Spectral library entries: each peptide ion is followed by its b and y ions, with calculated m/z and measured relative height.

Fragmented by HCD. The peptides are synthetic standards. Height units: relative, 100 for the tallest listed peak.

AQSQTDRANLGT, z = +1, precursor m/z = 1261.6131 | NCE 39
• ion at 200.103, 93 <b2>
• ion at 287.135, 37 <b3>
• ion at 415.194, 10 <b4>
• ion at 516.241, 20 <b5>
• ion at 631.268, 10 <b6>
• ion at 631.352, 100 <y6>
• ion at 746.379, 25 <y7>
• ion at 787.369, 35 <b7>
• ion at 972.449, 16 <b9>
• ion at 1142.555, 24 <b11>

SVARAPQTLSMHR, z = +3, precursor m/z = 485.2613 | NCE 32
• ion at 175.119, 23 <y1>
• ion at 187.108, 17 <b2>
• ion at 222.113, 1 <y3^2>
• ion at 243.145, 2 <b5^2>
• ion at 258.145, 1 <b3>
• ion at 265.629, 3 <y4^2>
• ion at 291.672, 3 <b6^2>
• ion at 312.178, 8 <y2>
• ion at 322.171, 2 <y5^2>
• ion at 355.701, 3 <b7^2>
• ion at 372.695, 1 <y6^2>
• ion at 406.225, 6 <b8^2>
• ion at 414.246, 6 <b4>
• ion at 443.218, 13 <y3>
• ion at 485.283, 21 <b5>
• ion at 506.283, 1 <b10^2>
• ion at 530.250, 68 <y4>
• ion at 582.336, 1 <b6>
• ion at 598.819, 4 <y10^2>
• ion at 634.338, 100 <y11^2>
• ion at 643.334, 26 <y5>
• ion at 683.872, 6 <y12^2>
• ion at 710.394, 14 <b7>
• ion at 744.382, 26 <y6>
• ion at 811.442, 13 <b8>
• ion at 872.441, 2 <y7>
• ion at 924.526, 1 <b9>
• ion at 969.493, 2 <y8>
• ion at 1011.558, 1 <b10>
• ion at 1040.531, 2 <y9>

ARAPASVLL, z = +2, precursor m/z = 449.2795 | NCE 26
• ion at 132.102, 14 <y1>
• ion at 228.146, 1 <b2>
• ion at 234.140, 1 <b5^2>
• ion at 245.186, 24 <y2>
• ion at 277.656, 1 <b6^2>
• ion at 299.183, 1 <b3>
• ion at 327.190, 8 <b7^2>
• ion at 344.254, 1 <y3>
• ion at 383.732, 3 <b8^2>
• ion at 467.272, 2 <b5>
• ion at 554.305, 17 <b6>
• ion at 599.376, 1 <y6>
• ion at 653.373, 100 <b7>
• ion at 670.413, 1 <y7>
• ion at 766.457, 25 <b8>

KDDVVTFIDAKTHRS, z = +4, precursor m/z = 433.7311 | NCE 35
• ion at 106.050, 15 <y1>
• ion at 200.109, 2 <y3^2>
• ion at 244.129, 42 <b2>
• ion at 262.151, 11 <y2>
• ion at 314.680, 18 <y5^2>
• ion at 350.198, 47 <y6^2>
• ion at 359.156, 24 <b3>
• ion at 399.210, 31 <y3>
• ion at 407.712, 66 <y7^2>
• ion at 458.225, 100 <b4>
• ion at 464.254, 81 <y8^2>
• ion at 500.258, 81 <y4>
• ion at 535.274, 7 <y14^3>
• ion at 537.788, 56 <y9^2>
• ion at 557.293, 39 <b5>
• ion at 588.312, 54 <y10^2>
• ion at 628.353, 26 <y5>
• ion at 658.341, 10 <b6>
• ion at 699.390, 40 <y6>
• ion at 805.409, 4 <b7>
• ion at 814.417, 72 <y7>
• ion at 927.501, 25 <y8>

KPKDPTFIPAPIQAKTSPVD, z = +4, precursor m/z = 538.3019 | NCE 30
• ion at 134.045, 44 <y1>
• ion at 157.097, 1 <b4^3>
• ion at 226.155, 3 <b2>
• ion at 233.113, 1 <y2>
• ion at 330.166, 7 <y3>
• ion at 334.192, 1 <b6^2>
• ion at 342.199, 1 <b9^3>
• ion at 354.250, 1 <b3>
• ion at 365.878, 1 <b10^3>
• ion at 398.229, 3 <b11^3>
• ion at 407.727, 15 <b7^2>
• ion at 417.198, 2 <y4>
• ion at 423.222, 1 <y8^2>
• ion at 464.269, 57 <b8^2>
• ion at 469.277, 3 <b4>
• ion at 478.610, 1 <b13^3>
• ion at 502.289, 1 <b14^3>
• ion at 512.795, 16 <b9^2>
• ion at 528.290, 8 <y10^2>
• ion at 548.313, 100 <b10^2>
• ion at 563.809, 1 <y11^2>
• ion at 566.330, 1 <b5>
• ion at 596.840, 9 <b11^2>
• ion at 607.680, 3 <b17^3>
• ion at 612.335, 5 <y12^2>
• ion at 642.351, 1 <y18^3>
• ion at 646.341, 4 <y6>
• ion at 653.382, 5 <b12^2>
• ion at 667.377, 4 <b6>
• ion at 668.877, 1 <y13^2>
• ion at 717.378, 12 <y7>
• ion at 752.930, 2 <b14^2>
• ion at 814.446, 17 <b7>
• ion at 816.977, 1 <b15^2>
• ion at 845.436, 10 <y8>
• ion at 867.501, 1 <b16^2>
• ion at 911.017, 2 <b17^2>
• ion at 927.530, 30 <b8>
• ion at 958.520, 2 <y9>
• ion at 1024.583, 1 <b9>
• ion at 1055.573, 2 <y10>
• ion at 1095.620, 6 <b10>

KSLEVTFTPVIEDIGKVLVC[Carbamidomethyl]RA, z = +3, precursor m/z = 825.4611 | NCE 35
• ion at 216.134, 16 <b2>
• ion at 246.156, 7 <y2>
• ion at 329.218, 13 <b3>
• ion at 406.187, 25 <y3>
• ion at 423.255, 11 <y7^2>
• ion at 451.766, 22 <y8^2>
• ion at 453.750, 11 <b8^2>
• ion at 458.261, 22 <b4>
• ion at 502.277, 12 <b9^2>
• ion at 505.255, 39 <y4>
• ion at 508.308, 24 <y9^2>
• ion at 551.811, 10 <b10^2>
• ion at 557.329, 33 <b5>
• ion at 565.821, 13 <y10^2>
• ion at 608.353, 5 <b11^2>
• ion at 618.339, 76 <y5>
• ion at 630.342, 15 <y11^2>
• ion at 658.377, 16 <b6>
• ion at 672.874, 2 <b12^2>
• ion at 686.884, 25 <y12^2>
• ion at 717.408, 79 <y6>
• ion at 730.388, 3 <b13^2>
• ion at 736.419, 7 <y13^2>
• ion at 784.945, 90 <y14^2>
• ion at 805.445, 20 <b7>
• ion at 835.469, 31 <y15^2>
• ion at 845.503, 24 <y7>
• ion at 902.524, 100 <y8>
• ion at 906.493, 54 <b8>
• ion at 909.003, 19 <y16^2>
• ion at 959.527, 31 <y17^2>
• ion at 1003.546, 3 <b9>
• ion at 1009.061, 12 <y18^2>
• ion at 1015.608, 24 <y9>
• ion at 1073.583, 7 <y19^2>
• ion at 1102.614, 29 <b10>
• ion at 1130.125, 4 <y20^2>
• ion at 1130.635, 30 <y10>
• ion at 1173.641, 5 <y21^2>
• ion at 1215.698, 6 <b11>
• ion at 1259.678, 27 <y11>
• ion at 1372.762, 12 <y12>

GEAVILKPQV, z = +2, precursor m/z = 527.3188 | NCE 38
• ion at 118.086, 1 <y1>
• ion at 187.071, 71 <b2>
• ion at 246.145, 7 <y2>
• ion at 258.108, 59 <b3>
• ion at 343.198, 100 <y3>
• ion at 349.234, 1 <y6^2>
• ion at 357.177, 7 <b4>
• ion at 468.779, 1 <b9^2>
• ion at 470.261, 1 <b5>
• ion at 471.293, 19 <y4>
• ion at 583.345, 1 <b6>
• ion at 584.377, 9 <y5>
• ion at 697.461, 8 <y6>
• ion at 796.529, 1 <y7>
• ion at 867.566, 1 <y8>

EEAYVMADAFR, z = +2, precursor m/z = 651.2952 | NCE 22
• ion at 175.119, 3 <y1>
• ion at 259.092, 22 <b2>
• ion at 322.187, 4 <y2>
• ion at 330.130, 23 <b3>
• ion at 355.668, 1 <y6^2>
• ion at 393.224, 7 <y3>
• ion at 405.202, 3 <y7^2>
• ion at 486.734, 5 <y8^2>
• ion at 493.193, 15 <b4>
• ion at 508.251, 16 <y4>
• ion at 522.253, 3 <y9^2>
• ion at 579.289, 40 <y5>
• ion at 586.774, 1 <y10^2>
• ion at 592.261, 12 <b5>
• ion at 710.329, 100 <y6>
• ion at 723.302, 3 <b6>
• ion at 794.339, 1 <b7>
• ion at 809.397, 60 <y7>
• ion at 909.366, 1 <b8>
• ion at 972.461, 20 <y8>
• ion at 980.403, 1 <b9>
• ion at 1043.498, 21 <y9>
• ion at 1172.541, 1 <y10>

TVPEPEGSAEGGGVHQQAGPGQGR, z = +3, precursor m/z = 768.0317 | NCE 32
• ion at 175.119, 6 <y1>
• ion at 201.123, 9 <b2>
• ion at 232.140, 2 <y2>
• ion at 360.199, 2 <y3>
• ion at 514.273, 5 <y5>
• ion at 518.258, 7 <y10^2>
• ion at 571.295, 13 <y6>
• ion at 596.302, 2 <y12^2>
• ion at 624.813, 1 <y13^2>
• ion at 642.332, 10 <y7>
• ion at 653.314, 14 <b6>
• ion at 653.324, 14 <y14^2>
• ion at 717.845, 11 <y15^2>
• ion at 753.364, 14 <y16^2>
• ion at 770.390, 9 <y8>
• ion at 796.880, 8 <y17^2>
• ion at 797.368, 5 <b8>
• ion at 825.391, 31 <y18^2>
• ion at 889.912, 10 <y19^2>
• ion at 898.449, 8 <y9>
• ion at 938.438, 100 <y20^2>
• ion at 1002.960, 4 <y21^2>
• ion at 1035.508, 7 <y10>
• ion at 1051.486, 19 <y22^2>
• ion at 1248.619, 1 <y13>
• ion at 1305.641, 6 <y14>

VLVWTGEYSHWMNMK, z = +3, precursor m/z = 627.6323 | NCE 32
• ion at 147.113, 23 <y1>
• ion at 213.160, 100 <b2>
• ion at 278.153, 9 <y2>
• ion at 312.228, 11 <b3>
• ion at 392.196, 14 <y3>
• ion at 467.207, 2 <y7^2>
• ion at 498.307, 2 <b4>
• ion at 523.237, 11 <y4>
• ion at 548.739, 5 <y8^2>
• ion at 613.260, 2 <y9^2>
• ion at 641.771, 28 <y10^2>
• ion at 692.295, 58 <y11^2>
• ion at 709.316, 20 <y5>
• ion at 785.334, 36 <y12^2>
• ion at 834.869, 16 <y13^2>
• ion at 846.375, 14 <y6>
• ion at 933.407, 16 <y7>
• ion at 1096.470, 16 <y8>
• ion at 1225.513, 4 <y9>
• ion at 1282.534, 22 <y10>
• ion at 1383.582, 27 <y11>